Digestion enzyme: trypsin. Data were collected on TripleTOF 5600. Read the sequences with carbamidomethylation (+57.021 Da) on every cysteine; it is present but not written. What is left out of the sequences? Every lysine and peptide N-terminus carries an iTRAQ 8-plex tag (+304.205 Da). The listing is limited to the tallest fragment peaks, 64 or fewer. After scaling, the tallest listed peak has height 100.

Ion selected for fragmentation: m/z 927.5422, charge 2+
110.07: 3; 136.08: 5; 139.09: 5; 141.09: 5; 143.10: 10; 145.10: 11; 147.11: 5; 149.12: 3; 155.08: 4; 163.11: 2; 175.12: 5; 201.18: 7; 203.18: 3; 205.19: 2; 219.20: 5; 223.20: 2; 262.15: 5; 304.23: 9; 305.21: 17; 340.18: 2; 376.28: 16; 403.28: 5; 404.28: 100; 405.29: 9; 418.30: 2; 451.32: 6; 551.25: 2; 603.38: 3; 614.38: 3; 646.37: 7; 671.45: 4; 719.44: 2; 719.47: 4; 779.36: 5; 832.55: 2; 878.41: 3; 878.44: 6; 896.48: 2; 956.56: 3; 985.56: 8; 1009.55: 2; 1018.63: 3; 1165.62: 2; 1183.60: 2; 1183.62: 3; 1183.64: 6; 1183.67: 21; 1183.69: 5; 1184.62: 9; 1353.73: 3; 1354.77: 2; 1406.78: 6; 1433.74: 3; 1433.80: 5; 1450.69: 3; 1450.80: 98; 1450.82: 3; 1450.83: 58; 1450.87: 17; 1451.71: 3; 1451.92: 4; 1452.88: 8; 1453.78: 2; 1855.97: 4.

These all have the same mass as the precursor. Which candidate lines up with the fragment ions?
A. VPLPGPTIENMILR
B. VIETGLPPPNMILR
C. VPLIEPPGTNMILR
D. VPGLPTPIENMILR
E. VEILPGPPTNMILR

Answer D: VPGLPTPIENMILR.

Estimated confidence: 99%
Identified fragments: 404.28 = b1, 305.21 = cleaved tag, 376.28 = a1, 985.56 = y8, 646.37 = y5, 1183.64 = y10, 175.12 = y1, 1433.80 = y13-NH3, 671.45 = b4, 1353.73 = y12, 1450.82 = y13, 1165.62 = y10-H2O, 1453.78 = b11